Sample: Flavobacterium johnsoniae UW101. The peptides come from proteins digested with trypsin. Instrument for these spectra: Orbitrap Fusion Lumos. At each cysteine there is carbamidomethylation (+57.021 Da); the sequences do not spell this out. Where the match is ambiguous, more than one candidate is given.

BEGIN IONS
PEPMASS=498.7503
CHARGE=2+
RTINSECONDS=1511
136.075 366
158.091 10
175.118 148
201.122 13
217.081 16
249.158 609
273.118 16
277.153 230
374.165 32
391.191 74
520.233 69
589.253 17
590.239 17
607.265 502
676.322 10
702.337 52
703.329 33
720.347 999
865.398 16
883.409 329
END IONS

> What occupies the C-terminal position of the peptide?
R, that is, arginine.

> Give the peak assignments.
136.075  immonium Y
158.091  y_1-NH3
175.118  y_1
201.122  internal LS
217.081  internal SE
249.158  a_2
273.118  y_2-NH3
277.153  b_2
374.165  y_3-NH3
391.191  y_3
520.233  y_4
589.253  y_5-H2O
590.239  y_5-NH3
607.265  y_5
702.337  y_6-H2O
720.347  y_6
865.398  y_7-H2O
883.409  y_7

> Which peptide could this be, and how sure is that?
IYLSETDR, 0.99

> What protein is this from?
Large ribosomal subunit assembly factor BipA (bipA, A5FA32), residues 586 to 593.

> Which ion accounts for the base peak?
Ion: y_6. m/z: 720.347. Corresponds to the last 6 residues (LSETDR), charge 1+.

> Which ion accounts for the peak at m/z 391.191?
m/z 391.191 is y_3: the last 3 residues (TDR), charge 1+.

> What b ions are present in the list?
b2.